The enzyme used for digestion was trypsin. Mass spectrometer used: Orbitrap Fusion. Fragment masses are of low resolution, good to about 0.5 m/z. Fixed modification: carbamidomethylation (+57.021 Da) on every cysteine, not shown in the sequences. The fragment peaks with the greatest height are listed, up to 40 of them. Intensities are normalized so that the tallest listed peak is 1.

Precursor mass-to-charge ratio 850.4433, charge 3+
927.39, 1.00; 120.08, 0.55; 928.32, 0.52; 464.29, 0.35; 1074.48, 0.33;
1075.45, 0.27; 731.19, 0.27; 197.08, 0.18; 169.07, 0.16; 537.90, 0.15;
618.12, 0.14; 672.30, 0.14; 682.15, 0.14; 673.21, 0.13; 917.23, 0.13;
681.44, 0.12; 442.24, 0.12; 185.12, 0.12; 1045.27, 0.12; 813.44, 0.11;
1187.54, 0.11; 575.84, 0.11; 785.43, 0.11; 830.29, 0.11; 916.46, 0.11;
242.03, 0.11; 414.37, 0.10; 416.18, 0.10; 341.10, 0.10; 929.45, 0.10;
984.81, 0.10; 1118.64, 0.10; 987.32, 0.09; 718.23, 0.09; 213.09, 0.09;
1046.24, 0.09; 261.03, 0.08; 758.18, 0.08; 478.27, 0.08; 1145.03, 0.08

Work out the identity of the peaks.
927.39  y8
120.08  imm(F)
928.32  y8 isotope
464.29  y8(2+)
1074.48  y9
1075.45  y9 isotope
731.19  y6
537.90  y9(2+)
618.12  y5
682.15  b12(2+)
442.24  b4
185.12  a2
1187.54  y10
830.29  y7
416.18  y3
341.10  b3
987.32  b9
213.09  b2

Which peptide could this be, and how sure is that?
{"LVQTNSACLNNFLFPVLSDIQR": "99%"}

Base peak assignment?
The annotation at m/z 927.39 is y8, which stands for the last 8 residues (PVLSDIQR), charge 1+.

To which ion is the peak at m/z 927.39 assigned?
What appears at m/z 927.39 is y8, namely the last 8 residues (PVLSDIQR), charge 1+.

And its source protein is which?
non-specific serine/threonine protein kinase (GckIII, Q8IGS1, Drosophila melanogaster), residues 547 to 568.